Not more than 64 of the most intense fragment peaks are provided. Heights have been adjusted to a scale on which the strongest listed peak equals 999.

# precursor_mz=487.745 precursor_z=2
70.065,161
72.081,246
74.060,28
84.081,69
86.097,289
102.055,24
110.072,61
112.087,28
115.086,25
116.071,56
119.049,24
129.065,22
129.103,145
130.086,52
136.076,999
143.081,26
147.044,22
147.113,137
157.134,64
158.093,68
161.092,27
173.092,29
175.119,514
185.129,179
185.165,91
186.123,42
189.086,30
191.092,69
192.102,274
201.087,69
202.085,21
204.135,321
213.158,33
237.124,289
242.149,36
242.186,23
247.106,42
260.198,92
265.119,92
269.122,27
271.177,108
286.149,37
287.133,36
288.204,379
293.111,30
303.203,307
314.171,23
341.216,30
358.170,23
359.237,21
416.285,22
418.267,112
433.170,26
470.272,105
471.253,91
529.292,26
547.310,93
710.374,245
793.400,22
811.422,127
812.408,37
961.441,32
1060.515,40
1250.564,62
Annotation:
147.113: y1
260.198: y2
418.267: y4
547.310: y5
710.374: y6
811.422: y7
265.119: b2
129.103: y1-H2O
130.086: y1-NH3
242.186: y2-H2O
247.106: b2-H2O
237.124: a2
74.060: imm. T
84.081: imm. K-NH3
86.097: imm. L/I
102.055: imm. E
136.076: imm. Y
Peptide call: YTYEGTLK
Assignment confidence: 99%
Alternative assignments: none
Elemental formula: C45H67N9O15 | Theoretical neutral mass: 973.4757 Da | Matched intensity: 42% | Backbone bonds with an ion: 6 of 7 | Taxon: Streptomyces rimosus | Neutral mass: 973.475 Da | Order not fixed by the main ion series: G5-T6

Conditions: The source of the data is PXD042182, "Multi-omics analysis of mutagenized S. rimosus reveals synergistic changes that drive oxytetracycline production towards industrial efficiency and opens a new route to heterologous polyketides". Species sampled: Streptomyces rimosus subsp. rimosus. Enzymatic digestion was performed using trypsin. Which instrument? Q Exactive HF. The software merged each recognised isotope cluster into one peak at charge 1.